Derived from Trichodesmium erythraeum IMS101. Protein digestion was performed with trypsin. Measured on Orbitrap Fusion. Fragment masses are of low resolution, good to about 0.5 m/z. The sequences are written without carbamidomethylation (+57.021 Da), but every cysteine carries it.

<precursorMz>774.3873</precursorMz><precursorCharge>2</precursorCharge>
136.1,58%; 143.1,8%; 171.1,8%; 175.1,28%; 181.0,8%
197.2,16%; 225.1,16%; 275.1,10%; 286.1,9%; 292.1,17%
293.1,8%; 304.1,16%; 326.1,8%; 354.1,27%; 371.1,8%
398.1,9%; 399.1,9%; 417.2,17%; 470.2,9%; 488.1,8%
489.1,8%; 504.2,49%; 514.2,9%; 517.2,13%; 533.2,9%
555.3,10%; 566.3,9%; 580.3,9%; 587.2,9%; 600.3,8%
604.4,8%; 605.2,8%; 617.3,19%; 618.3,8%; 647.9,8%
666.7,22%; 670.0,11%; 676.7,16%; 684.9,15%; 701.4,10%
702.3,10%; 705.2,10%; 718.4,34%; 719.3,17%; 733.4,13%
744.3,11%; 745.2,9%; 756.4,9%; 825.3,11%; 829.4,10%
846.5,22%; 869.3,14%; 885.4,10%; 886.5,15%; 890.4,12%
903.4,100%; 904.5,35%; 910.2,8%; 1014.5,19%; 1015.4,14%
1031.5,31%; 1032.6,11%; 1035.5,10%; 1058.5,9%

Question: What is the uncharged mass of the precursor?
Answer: It comes to 1546.760 Da, via (m/z − 1.00728) × 2.

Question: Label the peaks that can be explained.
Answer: y1 +R = 175.1, y2 +E = 304.1, y3 +L = 417.2, y4 +S = 504.2, y5 +I = 617.3, y6 +T = 718.4, y7 +Q = 846.5, y8 +G = 903.4, y9 +Q = 1031.5, b2 +(-17.03)-QI = 225.1, b3 +E = 354.1, b4 +Y = 517.2, b6 +QG = 702.3, y2-H2O = 286.1, y5-NH3 = 600.3, y6-NH3 = 701.4, y7-NH3 = 829.4, y8-H2O = 885.4, y8-NH3 = 886.5, y9-NH3 = 1014.5, a2 = 197.2, a3 = 326.1, immonium Y = 136.1, y5 isotope = 618.3, y6 isotope = 719.3, y8 isotope = 904.5, y9-NH3 isotope = 1015.4, y9 isotope = 1032.6

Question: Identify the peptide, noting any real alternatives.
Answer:
* (-17.03)-QIEYQGQTISLER - 99%

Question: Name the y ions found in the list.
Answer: y1, y2, y3, y4, y5, y6, y7, y8 and y9.